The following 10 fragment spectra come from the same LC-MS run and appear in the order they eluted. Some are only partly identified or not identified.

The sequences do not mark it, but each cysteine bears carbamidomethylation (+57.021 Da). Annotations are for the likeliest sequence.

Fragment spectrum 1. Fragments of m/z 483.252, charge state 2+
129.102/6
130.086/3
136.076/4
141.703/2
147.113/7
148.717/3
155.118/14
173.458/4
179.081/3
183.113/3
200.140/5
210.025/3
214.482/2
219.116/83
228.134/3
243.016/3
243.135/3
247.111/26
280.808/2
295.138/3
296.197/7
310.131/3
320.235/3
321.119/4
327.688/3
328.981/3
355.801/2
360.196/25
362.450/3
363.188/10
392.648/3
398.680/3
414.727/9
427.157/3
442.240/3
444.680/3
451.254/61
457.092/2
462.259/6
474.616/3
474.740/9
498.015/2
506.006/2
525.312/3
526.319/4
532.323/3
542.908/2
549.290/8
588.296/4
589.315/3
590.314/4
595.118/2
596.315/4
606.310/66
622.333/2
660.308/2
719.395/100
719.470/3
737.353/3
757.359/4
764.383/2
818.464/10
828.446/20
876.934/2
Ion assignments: y1 = 147.113, y3 = 363.188, y4 = 462.259, y5 = 549.290, y6 = 606.310, y7 = 719.395, y8 = 818.464, b2 = 247.111, b3 = 360.196, y1-18 = 129.102, y1-17 = 130.086, y6-18 = 588.296, b2-64 = 183.113, b3-64 = 296.197, a2 = 219.116, precursor-64^2 = 451.254, precursor-17^2 = 474.740
Peptide: M(+15.99)VLGSVSEK
How sure: 99%
Species: Dehalococcoides mccartyi

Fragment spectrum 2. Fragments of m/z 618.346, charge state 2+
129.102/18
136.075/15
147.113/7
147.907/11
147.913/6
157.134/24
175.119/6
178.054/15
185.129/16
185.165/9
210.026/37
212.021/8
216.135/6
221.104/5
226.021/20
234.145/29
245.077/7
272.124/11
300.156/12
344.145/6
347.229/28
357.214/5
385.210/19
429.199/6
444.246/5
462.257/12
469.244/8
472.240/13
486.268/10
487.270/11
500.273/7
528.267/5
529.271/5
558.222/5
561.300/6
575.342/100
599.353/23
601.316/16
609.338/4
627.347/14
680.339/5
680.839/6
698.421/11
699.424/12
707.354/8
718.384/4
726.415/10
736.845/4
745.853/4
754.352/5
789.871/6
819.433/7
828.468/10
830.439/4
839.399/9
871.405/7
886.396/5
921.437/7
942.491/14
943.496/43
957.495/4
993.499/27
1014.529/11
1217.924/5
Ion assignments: none
Peptide: none found

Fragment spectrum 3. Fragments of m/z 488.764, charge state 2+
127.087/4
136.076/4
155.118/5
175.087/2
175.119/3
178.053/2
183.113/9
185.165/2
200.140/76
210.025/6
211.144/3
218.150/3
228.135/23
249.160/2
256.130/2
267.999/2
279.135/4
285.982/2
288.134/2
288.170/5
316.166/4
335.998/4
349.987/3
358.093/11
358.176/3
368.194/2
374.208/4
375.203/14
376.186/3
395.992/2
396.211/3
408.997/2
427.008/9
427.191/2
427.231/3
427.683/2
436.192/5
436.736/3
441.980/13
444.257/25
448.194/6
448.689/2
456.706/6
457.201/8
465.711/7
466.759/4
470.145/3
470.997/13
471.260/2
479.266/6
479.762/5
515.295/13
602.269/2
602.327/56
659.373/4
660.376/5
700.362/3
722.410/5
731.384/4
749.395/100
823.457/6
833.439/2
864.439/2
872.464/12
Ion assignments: y1 = 175.119, y4 = 444.257, y5 = 515.295, y6 = 602.327, y7 = 749.395, b2 = 228.135, b3 = 375.203, y4-17 = 427.231, y7-18 = 731.384, b3-17 = 358.176, a2 = 200.140, precursor-18^2 = 479.762, internal-SAP = 256.130
Peptide: NLFSAPATR
How sure: 99%
Species: Dehalococcoides mccartyi

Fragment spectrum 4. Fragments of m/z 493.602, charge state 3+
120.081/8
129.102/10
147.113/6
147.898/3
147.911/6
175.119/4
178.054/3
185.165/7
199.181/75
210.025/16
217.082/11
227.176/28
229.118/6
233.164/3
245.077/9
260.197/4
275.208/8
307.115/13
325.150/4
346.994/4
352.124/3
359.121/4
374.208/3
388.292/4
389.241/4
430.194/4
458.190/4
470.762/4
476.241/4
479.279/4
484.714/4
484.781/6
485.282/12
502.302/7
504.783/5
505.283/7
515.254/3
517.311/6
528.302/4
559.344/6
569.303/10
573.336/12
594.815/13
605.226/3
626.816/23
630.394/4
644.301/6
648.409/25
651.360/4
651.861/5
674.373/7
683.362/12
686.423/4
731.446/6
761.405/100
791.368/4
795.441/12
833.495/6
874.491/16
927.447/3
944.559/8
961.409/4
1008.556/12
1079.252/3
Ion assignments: y1 = 147.113, y2 = 275.208, y3 = 388.292, y5 = 648.409, y6 = 795.441, y9 = 1008.556, y9^2 = 504.783, y10^2 = 569.303, y11^2 = 626.816, y12^2 = 683.362, b2 = 227.176, y1-18 = 129.102, y6-64 = 731.446, y9-64 = 944.559, y11-64^2 = 594.815, y12-64^2 = 651.360, a2 = 199.181, internal-DEGG = 359.121, internal-PYI = 374.208, internal-PYIK = 502.302, y12-64^2 M+1 = 651.861
Peptide: ILDEGGVM(+15.99)PYIKK
How sure: 99%
Species: Dehalococcoides mccartyi
Another precursor seems to contribute: LLSDAVELK (2+), giving y2 = 260.197, y3 = 389.241, y5 = 559.344, y6 = 674.373, y7 = 761.405, y8 = 874.491

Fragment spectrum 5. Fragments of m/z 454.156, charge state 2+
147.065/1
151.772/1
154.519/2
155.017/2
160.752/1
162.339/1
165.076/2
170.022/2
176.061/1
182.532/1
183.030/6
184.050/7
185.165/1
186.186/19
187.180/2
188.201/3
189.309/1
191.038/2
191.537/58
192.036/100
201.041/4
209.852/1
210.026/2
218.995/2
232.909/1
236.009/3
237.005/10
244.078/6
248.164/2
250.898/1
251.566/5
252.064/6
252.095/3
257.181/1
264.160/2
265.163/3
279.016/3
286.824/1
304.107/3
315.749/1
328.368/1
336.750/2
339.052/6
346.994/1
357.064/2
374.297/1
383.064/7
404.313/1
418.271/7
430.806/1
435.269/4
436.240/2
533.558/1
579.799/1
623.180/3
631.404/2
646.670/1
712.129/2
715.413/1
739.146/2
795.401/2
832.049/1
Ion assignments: none
Peptide: no confident match

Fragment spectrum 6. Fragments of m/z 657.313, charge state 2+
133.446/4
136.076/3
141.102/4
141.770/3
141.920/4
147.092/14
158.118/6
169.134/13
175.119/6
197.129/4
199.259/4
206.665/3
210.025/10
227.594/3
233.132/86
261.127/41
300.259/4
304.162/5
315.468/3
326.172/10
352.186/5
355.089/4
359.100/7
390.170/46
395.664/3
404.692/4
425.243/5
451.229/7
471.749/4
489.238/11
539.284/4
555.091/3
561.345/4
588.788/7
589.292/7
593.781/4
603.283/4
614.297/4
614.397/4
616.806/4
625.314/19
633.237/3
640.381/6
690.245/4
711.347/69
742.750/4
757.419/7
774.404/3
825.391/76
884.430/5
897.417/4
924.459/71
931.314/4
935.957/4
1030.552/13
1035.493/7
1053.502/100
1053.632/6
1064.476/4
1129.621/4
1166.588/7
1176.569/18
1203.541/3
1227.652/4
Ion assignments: y1 = 175.119, y2 = 304.162, y3 = 451.229, y4 = 614.297, y5 = 711.347, y6 = 825.391, y7 = 924.459, y8 = 1053.502, y9 = 1166.588, b2 = 261.127, b3 = 390.170, b4 = 489.238, b5 = 603.283, y8-18 = 1035.493, b2-64 = 197.129, b3-64 = 326.172, b4-64 = 425.243, b5-64 = 539.284, a2 = 233.132, precursor-64^2 = 625.314, immonium Y = 136.076
Peptide: M(+15.99)IEVNPYFER
How sure: 99%
Species: Dehalococcoides mccartyi

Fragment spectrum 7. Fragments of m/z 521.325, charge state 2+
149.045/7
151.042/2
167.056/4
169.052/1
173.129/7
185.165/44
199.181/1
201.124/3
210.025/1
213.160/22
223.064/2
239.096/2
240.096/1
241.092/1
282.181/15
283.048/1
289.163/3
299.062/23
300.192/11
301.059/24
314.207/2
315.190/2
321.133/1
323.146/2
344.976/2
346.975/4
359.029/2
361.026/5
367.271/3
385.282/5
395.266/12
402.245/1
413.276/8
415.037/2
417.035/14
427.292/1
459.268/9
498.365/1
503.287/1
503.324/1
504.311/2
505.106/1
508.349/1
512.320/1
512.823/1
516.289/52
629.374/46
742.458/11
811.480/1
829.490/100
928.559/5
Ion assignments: y3 = 289.163, y4 = 402.245, y5 = 459.268, y6 = 516.289, y7 = 629.374, y7^2 = 315.190, y8 = 742.458, y9 = 829.490, y10 = 928.559, b2 = 213.160, b3 = 300.192, b4 = 413.276, y9-18 = 811.480, b3-18 = 282.181, b4-18 = 395.266, b5-18 = 508.349, a2 = 185.165, a4 = 385.282, precursor-18^2 = 512.320, internal-SI-28 = 173.129, internal-SI = 201.124, internal-SII = 314.207
Peptide: IVSIIGGLGGR
How sure: 99%
Species: Dehalococcoides mccartyi

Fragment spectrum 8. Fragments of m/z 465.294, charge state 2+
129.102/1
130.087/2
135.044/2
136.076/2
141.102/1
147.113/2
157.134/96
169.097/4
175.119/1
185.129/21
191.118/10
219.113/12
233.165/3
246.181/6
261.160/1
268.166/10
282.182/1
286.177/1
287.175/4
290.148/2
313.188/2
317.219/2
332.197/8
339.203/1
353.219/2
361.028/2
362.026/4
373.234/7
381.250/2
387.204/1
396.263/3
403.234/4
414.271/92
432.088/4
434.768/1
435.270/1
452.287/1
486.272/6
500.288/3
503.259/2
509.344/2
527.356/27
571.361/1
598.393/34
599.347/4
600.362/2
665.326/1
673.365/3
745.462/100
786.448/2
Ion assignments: y1 = 147.113, y2 = 246.181, y3 = 317.219, y4 = 414.271, y5 = 527.356, y6 = 598.393, y7 = 745.462, y7^2 = 373.234, b2 = 185.129, b3 = 332.197, b4 = 403.234, y1-18 = 129.102, y1-17 = 130.087, y4-18 = 396.263, a2 = 157.134, internal-PA-28 = 141.102, internal-PA = 169.097, internal-FA-28 = 191.118, internal-FA = 219.113, internal-IF-28 = 233.165, internal-IF = 261.160, internal-PAV = 268.166, internal-AIP = 282.182, internal-AIPA = 353.219, internal-IPAV = 381.250
Peptide: AIFAIPAVK
How sure: 99%
Species: Dehalococcoides mccartyi

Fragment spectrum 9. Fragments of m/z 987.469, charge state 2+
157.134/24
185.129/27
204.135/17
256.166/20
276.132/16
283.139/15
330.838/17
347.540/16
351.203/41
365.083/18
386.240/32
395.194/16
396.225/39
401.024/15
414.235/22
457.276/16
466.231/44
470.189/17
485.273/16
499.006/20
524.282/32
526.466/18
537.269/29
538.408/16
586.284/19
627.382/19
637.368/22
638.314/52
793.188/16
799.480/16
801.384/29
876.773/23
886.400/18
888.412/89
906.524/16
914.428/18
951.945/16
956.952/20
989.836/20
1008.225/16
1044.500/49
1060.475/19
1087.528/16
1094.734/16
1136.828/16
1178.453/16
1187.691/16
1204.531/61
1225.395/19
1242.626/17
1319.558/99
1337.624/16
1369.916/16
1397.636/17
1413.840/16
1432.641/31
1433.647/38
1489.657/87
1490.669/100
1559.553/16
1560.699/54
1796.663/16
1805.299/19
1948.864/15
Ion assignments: y2 = 204.135, y3 = 351.203, y4 = 466.231, y5 = 537.269, y6 = 638.314, y7 = 801.384, y8 = 888.412, y10 = 1044.500, y11 = 1204.531, y12 = 1319.558, y13 = 1432.641, y14 = 1489.657, y15 = 1560.699, y19^2 = 951.945, b2 = 185.129, b3 = 256.166, b5 = 414.235, b6 = 485.273, y18-18^2 = 886.400, b5-18 = 396.225, b7-18 = 524.282, b8-18 = 637.368, a2 = 157.134, a5 = 386.240, a6 = 457.276, y13 M+1 = 1433.647, y14 M+1 = 1490.669
Peptide: ALAGTAGLDCGVSYTADFGK
How sure: 99%
Species: Dehalococcoides mccartyi

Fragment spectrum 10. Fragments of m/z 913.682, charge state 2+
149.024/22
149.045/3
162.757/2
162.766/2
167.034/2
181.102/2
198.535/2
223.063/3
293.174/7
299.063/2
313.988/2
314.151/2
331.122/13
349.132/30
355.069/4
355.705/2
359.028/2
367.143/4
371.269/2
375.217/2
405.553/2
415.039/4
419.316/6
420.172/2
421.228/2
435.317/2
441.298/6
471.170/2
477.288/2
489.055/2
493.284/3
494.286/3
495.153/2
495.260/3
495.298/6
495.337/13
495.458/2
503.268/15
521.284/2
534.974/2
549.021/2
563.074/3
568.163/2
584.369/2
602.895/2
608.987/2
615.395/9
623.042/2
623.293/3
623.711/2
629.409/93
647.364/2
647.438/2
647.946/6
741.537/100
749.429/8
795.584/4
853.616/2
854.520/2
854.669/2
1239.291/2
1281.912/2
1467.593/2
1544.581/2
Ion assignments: none
Peptide: unassigned

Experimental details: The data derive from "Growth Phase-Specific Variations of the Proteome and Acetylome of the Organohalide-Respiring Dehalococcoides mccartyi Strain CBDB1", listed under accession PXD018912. organism=Dehalococcoides mccartyi CBDB1. The study examines how the proteome and the lysine acetylome of the organohalide-respiring bacterium Dehalococcoides mccartyi strain CBDB1 change across growth phases when it grows on 1,2,3-trichlorobenzene. Triplicate cultures were harvested in exponential and stationary phase. A second experiment also covered the inoculum and a control culture without electron acceptor, alongside transcript quantification of reductive dehalogenase genes. Sample details: strain: CBDB1; material: cells; medium: carbonate-buffered synthetic medium with acetate, hydrogen and 1,2,3-trichlorobenzene. The enzyme used for digestion was trypsin.